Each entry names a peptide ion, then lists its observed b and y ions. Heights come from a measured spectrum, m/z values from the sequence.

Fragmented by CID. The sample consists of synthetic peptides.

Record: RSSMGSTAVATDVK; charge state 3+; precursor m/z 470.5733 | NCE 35
147.113	23	y1
166.090	4	b3++
181.108	12	y3++
244.140	12	b2
246.181	135	y2
260.121	4	b5++
267.150	9	y5++
303.637	11	b6++
316.684	211	y6++
331.172	33	b3
352.203	114	y7++
354.161	55	b7++
361.208	102	y3
389.679	699	b8++
402.727	83	y8++
439.213	999	b9++
446.243	19	y9++
462.213	370	b4
462.256	370	y4
474.732	66	b10++
474.753	66	y10++
519.234	28	b5
525.256	144	b11++
533.293	794	y5
540.274	4	y11++
582.769	122	b12++
583.790	18	y12++
606.266	66	b6
627.306	6	y13++
632.304	950	b13++
632.361	950	y6
703.398	132	y7
707.314	116	b7
778.351	236	b8
804.446	12	y8
877.420	15	b9
891.478	1	y9
948.457	2	b10
948.500	2	y10
1049.504	1	b11
1164.531	1	b12

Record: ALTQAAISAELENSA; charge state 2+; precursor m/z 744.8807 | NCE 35
286.176	20	b3
291.130	20	y3
414.235	49	b4
420.173	27	y4
485.272	80	b5
533.257	142	y5
556.309	205	b6
662.299	232	y6
669.393	762	b7
733.336	122	y7
756.425	78	b8
820.368	999	y8
827.462	270	b9
933.452	191	y9
956.505	176	b10
1004.490	77	y10
1069.589	81	b11
1075.527	53	y11
1198.631	98	b12
1203.585	33	y12
1304.633	6	y13
1312.674	27	b13
1399.706	1	b14
1417.717	1	y14

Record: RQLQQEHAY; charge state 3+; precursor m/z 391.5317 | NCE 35
182.081	999	y1
199.629	20	b3++
253.118	19	y2
260.114	4	y4++
263.658	166	b4++
285.167	110	b2
324.143	53	y5++
327.688	79	b5++
390.177	3	y3
392.209	12	b6++
398.251	175	b3
444.714	32	y7++
460.738	25	b7++
496.257	158	b8++
519.220	123	y4
526.310	57	b4
647.278	210	y5
654.368	3	b5
775.337	8	y6
888.421	1	y7

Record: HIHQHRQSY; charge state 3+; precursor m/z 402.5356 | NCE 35
126.079	4	b2++
182.081	375	y1
194.608	46	b3++
251.150	291	b2
258.638	84	b4++
269.113	79	y2
277.140	72	y4++
327.167	238	b5++
345.670	551	y5++
388.209	775	b3
397.172	999	y3
469.247	147	b7++
478.228	494	y7++
512.763	473	b8++
516.268	55	b4
534.770	482	y8++
553.273	283	y4
653.327	14	b5
690.332	201	y5
818.390	36	y6
937.486	5	b7

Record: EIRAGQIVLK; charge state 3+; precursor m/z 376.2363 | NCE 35
147.113	93	y1
180.136	54	y3++
235.640	2	b4++
236.678	223	y4++
243.134	7	b2
260.197	154	y2
300.708	48	y5++
328.180	11	b6++
329.218	17	y6++
359.265	768	y3
364.737	999	y7++
384.722	1	b7++
434.256	12	b8++
442.787	22	y8++
472.349	741	y4
490.798	4	b9++
499.329	1	y9++
527.294	43	b5
600.408	38	y5
655.352	5	b6
657.429	3	y6
768.436	1	b7
867.505	1	b8

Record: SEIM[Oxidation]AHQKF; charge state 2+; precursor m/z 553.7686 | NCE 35
166.086	84	y1
217.082	658	b2
280.153	34	y4++
294.181	188	y2
330.166	185	b3
389.189	185	y6++
422.240	689	y3
445.731	999	y7++
471.229	544	b8++
477.201	421	b4
510.253	121	y8++
559.299	168	y4
630.336	391	y5
685.297	615	b6
777.371	116	y6
813.356	517	b7
890.455	288	y7
941.451	120	b8

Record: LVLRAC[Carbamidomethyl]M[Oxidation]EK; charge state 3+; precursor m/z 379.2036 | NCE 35
147.113	1	y1
213.160	125	b2
241.676	2	b4++
276.155	1	y2
277.195	1	b5++
326.244	2	b3
357.210	1	b6++
405.683	8	y6++
423.191	1	y3
430.728	15	b7++
462.225	999	y7++
482.345	1	b4
495.249	2	b8++
511.760	130	y8++
553.382	1	b5
583.221	1	y4
654.259	1	y5
713.413	1	b6
860.448	1	b7

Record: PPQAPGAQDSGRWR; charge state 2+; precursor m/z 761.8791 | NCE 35
323.171	99	b3
361.198	68	y2
394.208	214	b4
488.241	24	y8++
491.261	28	b5
516.752	31	y9++
517.299	38	y3
548.283	20	b6
565.279	118	y10++
574.321	37	y4
600.797	51	y11++
619.320	73	b7
661.353	999	y5
664.826	273	y12++
674.823	65	b13++
713.353	505	y13++
747.378	58	b8
776.380	30	y6
862.405	913	b9
904.438	12	y7
949.437	20	b10
975.476	20	y8
1006.459	8	b11
1032.497	15	y9
1129.550	187	y10
1162.560	67	b12
1200.587	34	y11
1328.645	14	y12
1348.639	69	b13
1425.698	5	y13

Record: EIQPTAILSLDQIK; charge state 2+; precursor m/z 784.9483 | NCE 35
243.134	12	b2
260.197	14	y2
371.193	97	b3
388.255	29	y3
468.245	4	b4
500.806	2	y9++
503.282	156	y4
551.329	25	y10++
569.293	11	b5
599.856	285	y11++
616.366	84	y5
640.330	78	b6
663.885	361	y12++
703.398	418	y6
720.427	27	y13++
753.414	136	b7
816.483	526	y7
866.498	88	b8
929.567	294	y8
953.530	21	b9
1000.604	89	y9
1066.614	31	b10
1101.651	30	y10
1181.641	30	b11
1198.704	999	y11
1309.700	19	b12
1326.763	61	y12
1422.784	44	b13
1439.847	14	y13

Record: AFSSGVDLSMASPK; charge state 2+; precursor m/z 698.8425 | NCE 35
219.113	77	b2
244.166	169	y2
306.145	99	b3
331.198	567	y3
367.199	28	y7++
393.177	24	b4
402.235	87	y4
450.198	62	b5
474.247	6	y9++
533.275	202	y5
546.274	24	y11++
549.267	270	b6
589.790	483	y12++
620.307	449	y6
663.324	90	y13++
664.294	105	b7
733.391	215	y7
777.378	177	b8
848.418	999	y8
864.410	113	b9
947.487	278	y9
995.450	61	b10
1004.508	381	y10
1066.487	523	b11
1091.540	276	y11
1153.519	274	b12
1178.572	518	y12
1250.572	14	b13

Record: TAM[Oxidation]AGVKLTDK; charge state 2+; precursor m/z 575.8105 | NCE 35
173.092	27	b2
262.140	57	y2
320.127	82	b3
338.178	12	b7++
363.187	84	y3
380.732	3	y7++
391.165	47	b4
416.250	18	y8++
445.244	6	b9++
448.186	45	b5
476.271	104	y4
489.768	999	y9++
502.758	19	b10++
525.287	97	y10++
547.254	86	b6
604.366	151	y5
675.349	35	b7
703.435	91	y6
760.456	299	y7
788.433	64	b8
831.493	390	y8
889.481	78	b9
978.529	110	y9
1004.508	203	b10
1049.566	4	y10